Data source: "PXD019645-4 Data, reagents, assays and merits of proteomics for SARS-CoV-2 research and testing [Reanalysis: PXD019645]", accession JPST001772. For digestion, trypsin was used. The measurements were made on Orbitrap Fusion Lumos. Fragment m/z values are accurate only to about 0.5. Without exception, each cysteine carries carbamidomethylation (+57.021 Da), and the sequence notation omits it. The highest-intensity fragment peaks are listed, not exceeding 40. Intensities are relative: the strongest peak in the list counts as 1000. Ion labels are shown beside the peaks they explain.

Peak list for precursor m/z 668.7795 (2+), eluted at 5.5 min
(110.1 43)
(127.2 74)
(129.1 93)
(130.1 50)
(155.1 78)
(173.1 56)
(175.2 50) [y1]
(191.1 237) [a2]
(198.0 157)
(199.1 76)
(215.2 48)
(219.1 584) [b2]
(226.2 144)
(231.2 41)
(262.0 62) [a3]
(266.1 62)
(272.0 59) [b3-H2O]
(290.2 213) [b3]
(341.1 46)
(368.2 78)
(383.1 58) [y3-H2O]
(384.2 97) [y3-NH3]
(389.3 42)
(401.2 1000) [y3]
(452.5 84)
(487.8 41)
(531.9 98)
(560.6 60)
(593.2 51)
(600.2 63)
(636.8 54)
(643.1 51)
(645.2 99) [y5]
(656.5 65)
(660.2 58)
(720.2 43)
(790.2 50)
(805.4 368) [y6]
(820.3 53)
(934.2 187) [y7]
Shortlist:
1. M[Oxidation]AALECEDPER | 99%
PTMs: oxidation on M1 | Share of listed intensity explained: 62% | Cleavages seen: 7 of 10 | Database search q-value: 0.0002 | Measured neutral mass: 1335.544 Da